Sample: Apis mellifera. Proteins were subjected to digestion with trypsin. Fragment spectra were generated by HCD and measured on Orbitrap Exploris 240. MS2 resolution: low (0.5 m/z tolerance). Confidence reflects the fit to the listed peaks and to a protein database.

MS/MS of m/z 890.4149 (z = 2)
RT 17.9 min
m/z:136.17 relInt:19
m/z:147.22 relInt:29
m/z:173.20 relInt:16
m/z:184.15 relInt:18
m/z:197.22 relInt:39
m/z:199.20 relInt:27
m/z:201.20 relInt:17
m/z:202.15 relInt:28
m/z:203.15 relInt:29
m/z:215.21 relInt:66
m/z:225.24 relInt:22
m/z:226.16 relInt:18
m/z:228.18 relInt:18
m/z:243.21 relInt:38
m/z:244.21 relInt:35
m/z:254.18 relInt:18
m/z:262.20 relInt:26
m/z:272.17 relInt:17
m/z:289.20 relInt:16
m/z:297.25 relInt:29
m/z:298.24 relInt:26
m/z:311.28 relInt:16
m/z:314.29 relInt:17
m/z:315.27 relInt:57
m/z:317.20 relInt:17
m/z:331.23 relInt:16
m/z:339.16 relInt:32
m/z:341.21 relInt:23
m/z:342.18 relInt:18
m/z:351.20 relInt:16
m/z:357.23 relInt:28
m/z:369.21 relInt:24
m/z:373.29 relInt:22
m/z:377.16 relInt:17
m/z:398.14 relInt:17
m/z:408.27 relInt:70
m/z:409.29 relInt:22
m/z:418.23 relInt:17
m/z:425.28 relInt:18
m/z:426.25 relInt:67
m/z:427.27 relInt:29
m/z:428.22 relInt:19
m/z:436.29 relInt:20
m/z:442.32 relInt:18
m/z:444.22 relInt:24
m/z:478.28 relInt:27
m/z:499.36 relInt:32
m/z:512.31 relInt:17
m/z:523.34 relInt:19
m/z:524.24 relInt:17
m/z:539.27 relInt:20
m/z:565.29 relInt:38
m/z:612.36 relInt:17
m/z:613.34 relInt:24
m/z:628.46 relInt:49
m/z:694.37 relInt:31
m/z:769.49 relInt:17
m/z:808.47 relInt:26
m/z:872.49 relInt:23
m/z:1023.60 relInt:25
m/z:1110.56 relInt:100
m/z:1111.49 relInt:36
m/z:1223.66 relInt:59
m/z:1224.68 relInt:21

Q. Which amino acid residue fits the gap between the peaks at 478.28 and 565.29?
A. The distance between the peaks is 87.01, which fits the residue mass of serine (S), 87.03.

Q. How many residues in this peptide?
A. 16 residues in total.

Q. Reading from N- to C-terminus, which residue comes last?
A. Lysine, K.

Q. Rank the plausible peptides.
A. EINSLISSQNESTDDK
Posterior probability: 0.99

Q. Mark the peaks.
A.
147.22: y1
215.21: a2
225.24: b2-18
243.21: b2
262.20: y2
339.16: b3-18
357.23: b3
377.16: y3
426.25: b4-18
444.22: b4
478.28: y4
512.31: y9(2+)
539.27: b5-18
565.29: y5
612.36: y11(2+)
694.37: y6
769.49: y14(2+)
808.47: y7
1023.60: y9
1110.56: y10
1111.49: y10 isotope
1223.66: y11
1224.68: y11 isotope

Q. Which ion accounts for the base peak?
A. Peak m/z 1110.56 -> y10: the last 10 residues (SSQNESTDDK), charge 1+.

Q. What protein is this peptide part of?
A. Protein PRRC2C isoform X1 (LOC409242, A0A7M7GBQ7), residues 1317 to 1332.

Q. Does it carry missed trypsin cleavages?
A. No missed cleavages.

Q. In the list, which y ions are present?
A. y1, y2, y3, y4, y5, y6, y7, y9, y10, y11 and y14.